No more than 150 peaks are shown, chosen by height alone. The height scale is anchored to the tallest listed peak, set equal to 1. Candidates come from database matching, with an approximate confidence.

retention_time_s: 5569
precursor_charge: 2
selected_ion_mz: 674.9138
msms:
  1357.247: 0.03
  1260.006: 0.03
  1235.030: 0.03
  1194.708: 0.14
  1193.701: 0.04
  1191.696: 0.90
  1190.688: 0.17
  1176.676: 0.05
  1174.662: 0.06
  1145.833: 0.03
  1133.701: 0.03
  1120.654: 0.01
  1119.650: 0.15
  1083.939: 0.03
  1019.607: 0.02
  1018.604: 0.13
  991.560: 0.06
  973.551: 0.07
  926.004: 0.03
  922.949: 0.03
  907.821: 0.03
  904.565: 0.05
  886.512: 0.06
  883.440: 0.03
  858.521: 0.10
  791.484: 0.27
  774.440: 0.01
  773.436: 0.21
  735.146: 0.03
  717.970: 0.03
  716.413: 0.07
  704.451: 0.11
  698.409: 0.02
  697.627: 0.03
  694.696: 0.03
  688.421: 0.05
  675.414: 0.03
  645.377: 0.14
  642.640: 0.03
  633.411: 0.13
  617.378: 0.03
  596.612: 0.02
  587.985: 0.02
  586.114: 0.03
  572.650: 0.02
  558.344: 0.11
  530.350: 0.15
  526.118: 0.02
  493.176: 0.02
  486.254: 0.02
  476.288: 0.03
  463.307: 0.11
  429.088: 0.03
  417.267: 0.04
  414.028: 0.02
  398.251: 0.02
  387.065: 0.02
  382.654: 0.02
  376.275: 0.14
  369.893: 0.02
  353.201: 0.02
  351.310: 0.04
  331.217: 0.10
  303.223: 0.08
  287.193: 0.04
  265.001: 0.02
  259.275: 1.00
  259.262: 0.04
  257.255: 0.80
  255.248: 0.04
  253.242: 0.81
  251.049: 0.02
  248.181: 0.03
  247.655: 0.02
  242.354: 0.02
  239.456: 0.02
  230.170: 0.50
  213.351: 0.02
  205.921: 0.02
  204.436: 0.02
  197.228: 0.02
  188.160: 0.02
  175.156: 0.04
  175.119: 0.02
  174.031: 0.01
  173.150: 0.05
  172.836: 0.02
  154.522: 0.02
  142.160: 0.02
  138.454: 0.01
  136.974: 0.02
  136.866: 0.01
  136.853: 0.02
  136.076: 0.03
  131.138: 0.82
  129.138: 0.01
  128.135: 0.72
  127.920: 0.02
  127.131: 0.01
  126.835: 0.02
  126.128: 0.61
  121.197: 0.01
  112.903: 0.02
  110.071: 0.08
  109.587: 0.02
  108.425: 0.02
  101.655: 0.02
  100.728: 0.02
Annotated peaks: 126.128 [reporter] | 127.131 [reporter] | 128.135 [reporter] | 129.138 [reporter] | 131.138 [reporter] | 230.170 [cleaved tag] | 303.223 [a1] | 331.217 [b1] | 376.275 [y1] | 417.267 [a2] | 463.307 [y2] | 530.350 [a3] | 558.344 [b3] | 617.378 [a4] | 633.411 [y4] | 645.377 [b4] | 688.421 [a5] | 698.409 [b5-H2O] | 704.451 [y5] | 716.413 [b5] | 773.436 [b6] | 774.440 [b6 13C] | 791.484 [y6] | 858.521 [a7] | 886.512 [b7] | 904.565 [y7] | 973.551 [b8] | 1018.604 [y8] | 1019.607 [y8 13C]
Proposed sequence: (+229.16)-TNLSAGLSK(+229.16)
Estimated probability: 99%
Modified residues: a TMT 6/10/11-plex tag on the N-terminus and a TMT 6/10/11-plex tag on K9
Molecular formula: C53[13C]8H107N13[15N]2O18
Calculated monoisotopic mass: 1347.8128 Da
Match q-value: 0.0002
Protein match: VWFA domain-containing protein (MGAL_10B041648, A0A8B6HQZ2)
Position in protein: 282-290
Taxon: Mytilus galloprovincialis

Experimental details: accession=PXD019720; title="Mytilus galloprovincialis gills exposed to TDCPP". Taxon: Mytilus galloprovincialis. Sample details: run type: fraction series; material: gills; mixed conditions: control, solvent control (acetone) and TDCPP 10 µg/L at 7 and 28 days; extract: high pH reversed-phase peptide fraction; fraction: fraction 7. The sample was digested using trypsin. The spectra were recorded on LTQ Orbitrap Elite.